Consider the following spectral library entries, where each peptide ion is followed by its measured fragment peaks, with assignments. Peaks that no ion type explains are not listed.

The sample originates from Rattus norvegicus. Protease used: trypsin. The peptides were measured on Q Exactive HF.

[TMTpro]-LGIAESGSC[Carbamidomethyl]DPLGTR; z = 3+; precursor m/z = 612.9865
117.066 2.3 int(SG-CO)
145.061 3.7 int(SG)
158.092 1.9 y1-NH3
173.092 2.6 int(AE-CO)
175.119 7.2 y1
201.087 8.1 int(AE)
214.082 1.2 int(SGS-H2O)
230.059 1.5 int(SC[Carbamidomethyl]-H2O)
232.093 1.6 int(SGS)
248.070 1.8 int(SC[Carbamidomethyl])
276.065 4.1 int(C[Carbamidomethyl]D)
276.167 2.2 y2
305.214 3.5 tag ion
316.162 1.5 y3-NH3
333.188 10.6 y3
363.096 2.0 int(SC[Carbamidomethyl]D)
390.303 3.6 a1
418.298 12.2 b1
446.272 4.1 y4
475.320 47.1 b2
525.314 3.1 y5-H2O
526.297 4.7 y5-NH3
543.325 100.0 y5
560.409 15.7 a3
588.404 63.7 b3
631.445 2.6 a4
658.352 13.7 y6
659.441 49.3 b4
760.488 3.1 a5
788.483 19.4 b5
818.382 14.4 y7
857.505 2.1 b6-H2O
875.514 3.3 b6
905.413 11.2 y8
914.526 1.8 b7-H2O
932.536 2.2 b7
944.424 3.8 y9-H2O
962.435 19.1 y9
1001.558 1.5 b8-H2O
1019.570 1.5 b8
1031.455 5.3 y10-H2O
1049.467 18.4 y10
1160.499 3.4 y11-H2O
1178.509 4.8 y11
1249.546 1.5 y12
1294.627 1.2 b10
How sure: 99%

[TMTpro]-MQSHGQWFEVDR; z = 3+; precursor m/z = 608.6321
110.071 100.0 imm H
120.081 5.6 imm F
158.092 5.0 y1-NH3
159.091 7.6 imm W
175.119 40.7 y1
186.087 3.0 int(GQ)
195.088 4.8 int(HG)
197.103 6.5 int(SH-CO)
225.098 3.4 int(SH)
273.119 7.1 y2-NH3
277.118 6.2 int(FE)
290.146 4.1 y2
305.214 4.0 tag ion
372.166 2.9 int(GQW)
372.189 3.1 y3-NH3
389.214 13.7 y3
408.259 4.3 a1
436.254 23.8 b1
463.198 4.3 int(WFE)
487.246 8.1 b6^2
518.257 12.9 y4
536.318 4.2 a2
564.313 36.2 b2
623.349 12.6 a3
633.334 17.5 b3-H2O
651.345 54.7 b3
665.325 37.1 y5
760.409 31.9 a4
770.393 6.3 b4-H2O
788.403 19.0 b4
827.415 3.4 b5-H2O
845.424 22.7 b5
851.404 19.1 y6
962.445 4.2 y7-NH3
979.463 7.2 y7
1019.459 13.5 y8-NH3
1036.484 89.2 y8
How sure: 99%

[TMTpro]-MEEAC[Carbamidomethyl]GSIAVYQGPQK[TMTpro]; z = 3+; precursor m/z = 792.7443
136.076 20.8 imm Y
155.081 2.5 int(GP)
185.128 2.4 int(IA)
186.087 2.5 int(QG)
201.123 6.9 int(SI)
226.118 3.4 int(PQ)
283.140 2.7 int(QGP)
287.081 11.3 int(C[Carbamidomethyl]GS-H2O)
292.129 9.1 int(YQ)
305.091 2.3 int(C[Carbamidomethyl]GS)
305.214 6.7 tag ion
349.151 4.8 int(YQG)
436.254 6.1 b1
451.320 36.4 y1
562.351 10.3 y2-NH3
565.297 8.4 b2
579.379 12.2 y2
659.404 6.8 y3-NH3
676.431 70.6 y3
694.340 28.4 b3
733.453 100.0 y4
737.381 2.3 a4
747.366 6.6 b4-H2O
765.377 68.7 b4
844.484 18.2 y5-NH3
861.511 15.7 y5
897.411 3.7 a5
907.395 2.9 b5-H2O
925.407 32.7 b5
982.428 21.9 b6
1024.574 25.0 y6
1041.465 13.8 a7
1051.450 97.9 b7-H2O
1069.461 78.4 b7
1123.644 5.4 y7
1154.550 6.4 a8
1164.534 30.3 b8-H2O
1182.545 20.8 b8
1194.680 3.8 y8
1235.572 3.9 b9-H2O
1253.582 43.9 b9
1352.650 14.7 b10
1515.714 2.8 b11
1700.789 2.3 b13
How sure: 99%

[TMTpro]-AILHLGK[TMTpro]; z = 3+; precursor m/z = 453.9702
110.071 100.0 imm H
223.155 5.0 int(LH-CO)
251.150 5.6 int(LH)
305.214 5.1 tag ion
348.259 2.0 a1
364.234 1.2 int(ILH)
376.251 19.1 b1
451.319 8.8 y1
461.340 4.4 a2
489.335 45.4 b2
508.341 45.8 y2
574.424 5.9 a3
602.419 74.3 b3
621.425 28.5 y3
711.482 4.1 a4
739.477 14.3 b4
758.484 10.6 y4
852.561 1.6 b5
871.568 1.7 y5
1359.894 1.9 p
How sure: 99%

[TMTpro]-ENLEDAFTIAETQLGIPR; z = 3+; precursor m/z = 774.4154
120.081 55.8 imm F
158.092 2.1 y1-NH3
175.119 13.3 y1
185.128 2.2 int(IA)
187.144 8.3 int(TI-CO)
201.087 3.9 int(AE)
215.139 4.0 int(TI)
227.066 4.1 int(ED-H2O)
230.113 4.9 int(TQ)
231.113 10.2 int(FT-H2O)
245.077 8.9 int(ED)
249.123 5.0 int(FT)
255.145 12.2 y2-NH3
272.172 59.0 y2
305.214 2.7 tag ion
358.158 4.0 int(LED)
385.256 13.8 y3
434.257 9.9 b1
442.277 25.0 y4
548.300 33.0 b2
555.361 15.9 y5
633.389 5.8 a3
661.384 49.5 b3
666.393 2.3 y6-NH3
683.420 14.3 y6
762.432 2.4 a4
784.467 36.3 y7
790.426 38.4 b4
887.436 2.9 b5-H2O
888.427 4.8 b5-NH3
895.495 6.4 y8-H2O
905.453 94.4 b5
913.510 48.9 y8
948.495 4.5 a6
958.476 5.7 b6-H2O
966.533 8.1 y9-H2O
976.491 100.0 b6
984.547 93.9 y9
1079.622 2.1 y10-H2O
1095.564 4.4 a7
1097.632 32.0 y10
1123.559 27.8 b7
1196.613 2.0 a8
1198.679 30.5 y11
1206.596 60.3 b8-H2O
1224.607 37.9 b8
1319.680 16.4 b9-H2O
1327.736 2.1 y12-H2O
1337.691 5.2 b9
1345.748 7.9 y12
1390.714 2.4 b10-H2O
1408.729 6.3 b10
How sure: 99%